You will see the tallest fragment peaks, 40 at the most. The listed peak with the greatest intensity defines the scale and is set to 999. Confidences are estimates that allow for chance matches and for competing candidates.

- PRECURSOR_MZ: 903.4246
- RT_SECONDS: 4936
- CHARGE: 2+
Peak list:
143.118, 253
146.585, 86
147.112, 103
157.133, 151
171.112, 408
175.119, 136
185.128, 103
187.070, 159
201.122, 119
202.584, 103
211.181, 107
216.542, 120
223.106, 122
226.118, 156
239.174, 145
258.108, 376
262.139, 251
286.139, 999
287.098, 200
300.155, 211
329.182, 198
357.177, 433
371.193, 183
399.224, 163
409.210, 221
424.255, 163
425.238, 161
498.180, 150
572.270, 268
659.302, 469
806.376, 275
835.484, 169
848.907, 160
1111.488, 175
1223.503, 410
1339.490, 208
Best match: VADAILGNDMFSYFDK (99%)
PTMs: none
Monoisotopic mass: 1804.8342 Da
Mass error: +0.3 ppm
Backbone bonds with an ion: 10 of 15
Protein's organism: Madurella mycetomatis
Precursor neutral mass: 1804.835 Da
Termini: one end was not made by the enzyme
Order taken from the database: V1-A2, G7-M10
Peak identities:
m/z 143.118: a(2)
m/z 147.112: y(1)
m/z 157.133: internal AI-28
m/z 171.112: b(2)
m/z 185.128: internal AI
m/z 187.070: internal AD
m/z 258.108: internal ADA
m/z 262.139: y(2)
m/z 286.139: b(3)
m/z 287.098: internal GND
m/z 300.155: internal DAI
m/z 329.182: a(4)
m/z 357.177: b(4)
m/z 371.193: internal ADAI
m/z 409.210: y(3)
m/z 572.270: y(4)
m/z 659.302: y(5)
m/z 806.376: y(6)
m/z 1223.503: y(10)

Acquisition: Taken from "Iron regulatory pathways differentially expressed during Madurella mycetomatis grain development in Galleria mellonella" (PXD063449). Sample source (organism): Madurella mycetomatis. Conditions of this sample: strain: MM55; material: mycelia; treatment: iron limitation; time: 7 days; medium: iron-deplete yeast nitrogen base with glucose and glutamine, pH 6.5; extract: SDS lysate, FASP tryptic digest. Proteolysis: trypsin. MS2 spectra: HCD, acquired on Q Exactive.